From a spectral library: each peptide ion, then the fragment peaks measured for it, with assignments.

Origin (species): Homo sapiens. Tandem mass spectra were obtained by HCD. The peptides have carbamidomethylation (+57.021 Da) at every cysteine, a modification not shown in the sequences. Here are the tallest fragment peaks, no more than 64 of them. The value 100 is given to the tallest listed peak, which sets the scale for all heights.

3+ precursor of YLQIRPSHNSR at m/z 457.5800
110.072	5	imm H
112.088	3	imm R-NH3
113.072	3	?
115.087	3	?
119.050	8	?
129.103	2	?
136.076	100	imm Y
147.045	3	?
157.109	2	y1-H2O
158.093	3	y1-NH3
175.120	14	y1
187.145	2	?
196.146	5	?
197.130	7	?
199.182	10	?
204.139	3	?
212.141	2	?
214.156	4	internal-LQ-CO
215.140	3	?
225.124	3	?
227.176	8	?
230.078	6	?
242.151	6	internal-LQ
246.157	2	?
249.161	57	a2
253.167	8	?
257.132	3	y4++
262.153	4	y2
270.194	2	internal-IR
277.156	5	b2
329.195	13	b5-NH3++
337.692	3	?
344.122	2	?
349.174	5	y6++
359.169	2	y3-NH3
360.203	3	?
376.196	6	y3
381.228	3	?
398.252	4	internal-QIR
417.225	4	?
418.713	4	y7-NH3++
427.225	7	y7++
440.227	6	?
483.768	25	y8++
509.270	3	?
511.339	2	internal-LQIR
513.258	4	y4
530.281	9	?
530.775	8	?
538.791	24	y9-H2O++
539.287	28	y9-NH3++
547.797	87	y9++
586.819	3	?
595.823	5	y10-NH3++
600.289	4	y5
604.340	37	y10++
679.333	4	y6-H2O
680.319	4	y6-NH3
697.341	37	y6
719.405	3	?
836.415	4	y7-NH3
920.476	3	?
937.507	2	?
938.502	2	?
Probability: 0.90

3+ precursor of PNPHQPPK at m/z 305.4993
101.072	44	imm Q
110.072	46	imm H
115.087	18	?
120.081	27	?
125.071	12	?
129.103	47	y1-H2O
130.087	30	y1-NH3
139.087	7	?
147.113	40	y1
155.093	12	?
162.103	9	?
166.061	10	?
167.082	34	?
171.113	7	y3++
175.119	8	?
181.097	12	?
184.108	22	a2
190.097	6	?
195.077	17	b2-NH3
207.124	33	internal-PH-CO
208.108	21	?
209.092	12	?
209.614	54	?
212.103	57	b2
213.124	12	?
223.611	14	b4++
226.137	15	?
226.155	19	y2-H2O
229.130	6	?
232.124	34	?
235.119	55	internal-PH
244.166	98	y2
252.146	11	?
262.151	8	?
263.143	8	?
266.125	24	internal-HQ
273.643	17	?
286.153	12	?
287.640	36	b5++
303.672	41	y5++
313.656	7	?
315.109	14	?
331.152	14	?
332.136	7	?
341.219	100	y3
349.162	9	internal-NPH
352.198	38	y6++
363.178	25	internal-PHQ
370.198	9	?
371.187	10	?
391.173	8	?
392.194	8	?
400.226	9	?
400.702	7	y7-NH3++
418.216	16	?
429.189	7	b4-NH3
446.215	27	b4
451.266	16	y4-H2O
452.250	27	y4-NH3
463.241	8	?
469.277	8	y4
477.221	6	internal-NPHQ
574.274	16	b5
606.337	12	y5
Probability: 0.99

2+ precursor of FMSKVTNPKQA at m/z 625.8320
101.070	15	imm Q
120.080	51	imm F
129.102	56	?
132.065	10	?
166.085	11	?
195.112	7	?
198.122	6	internal-SK-H2O
200.102	43	y2-H2O
201.086	42	y2-NH3
201.123	17	internal-VT
203.117	39	?
216.133	38	internal-SK
218.113	55	y2
226.154	63	internal-PK
229.116	8	?
251.120	100	a2
279.115	36	b2
326.115	10	?
340.196	9	internal-NPK
346.207	10	y3
354.213	9	internal-PKQ
366.147	13	b3
442.247	6	?
443.259	51	y4
455.235	12	?
486.776	27	y9++
494.239	12	b4
508.764	7	b9-NH3++
510.265	6	?
517.279	8	b9++
525.789	14	?
530.291	8	?
552.297	17	y10++
557.296	8	y5
565.313	6	a5
572.301	23	b10-H2O++
575.299	10	b5-H2O
581.305	40	b10++
590.310	7	?
593.311	30	b5
616.828	8	precursor-H2O++
617.318	18	precursor-NH3++
658.349	23	y6
694.356	13	b6
755.439	29	?
757.418	22	y7
790.391	14	b7-H2O
791.376	11	b7-NH3
808.398	54	b7
823.835	11	?
824.350	11	?
865.492	7	?
883.494	10	?
885.507	15	y8
886.472	6	?
888.360	19	?
905.448	10	b8
908.459	6	?
909.457	16	?
922.466	10	?
955.519	12	y9-NH3
972.541	60	y9
1033.546	42	b9
1103.581	7	y10
Probability: 0.99